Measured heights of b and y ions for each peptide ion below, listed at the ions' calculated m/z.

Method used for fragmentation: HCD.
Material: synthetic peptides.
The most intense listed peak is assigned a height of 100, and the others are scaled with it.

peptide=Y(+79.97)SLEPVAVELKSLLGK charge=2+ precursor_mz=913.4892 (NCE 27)
147.1128	2	y1
204.1343	16	y2
317.2183	10	y3
331.0690	11	b2
430.3024	3	y4
444.1530	17	b3
517.3344	10	y5
529.3344	2	y10(2+)
573.1956	41	b4
627.3950	82	y12(2+)
645.4294	7	y6
670.2484	3	b5
691.9163	27	y13(2+)
748.4583	13	y14(2+)
758.5134	9	y7
769.3168	10	b6
791.9744	5	y15(2+)
840.3539	10	b7
887.5560	29	y8
939.4223	14	b8
986.6245	20	y9
1057.6616	27	y10
1068.4650	4	b9
1156.7300	4	y11
1181.5490	2	b10
1253.7827	100	y12
1309.6439	1	b11
1382.8253	6	y13
1509.7600	2	b13
1622.8441	5	b14

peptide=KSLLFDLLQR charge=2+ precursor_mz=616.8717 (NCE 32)
175.1190	19	y1
216.1343	17	b2
303.1775	8	y2
329.2183	15	b3
416.2616	9	y3
442.3024	17	b4
529.3456	49	y4
589.3708	4	b5
644.3726	42	y5
704.3978	9	b6
791.4410	100	y6
817.4818	4	b7
904.5251	62	y7
930.5659	4	b8
1017.6091	53	y8
1104.6411	91	y9

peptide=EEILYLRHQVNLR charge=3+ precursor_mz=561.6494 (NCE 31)
175.1190	4	y1
259.0925	24	b2
372.1765	5	b3
383.7196	2	y6(2+)
402.2459	3	y3
461.7701	11	y7(2+)
501.3144	5	y4
518.3121	37	y8(2+)
599.8438	100	y9(2+)
629.3729	5	y5
656.3859	90	y10(2+)
712.9279	48	y11(2+)
766.4318	5	y6
777.4492	6	y12(2+)

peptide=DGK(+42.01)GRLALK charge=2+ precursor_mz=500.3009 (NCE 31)
147.1128	54	y1
173.0557	1	b2
260.1969	20	y2
331.2340	5	y3
335.1876	3	b6(2+)
343.1612	15	b3
370.7061	12	b7(2+)
414.2767	14	y7(2+)
427.2481	3	b8(2+)
442.7874	100	y8(2+)
444.3181	2	y4
556.2838	9	b5
600.4191	2	y5
657.4406	41	y6
669.3679	9	b6
740.4050	64	b7
827.5461	6	y7
853.4890	67	b8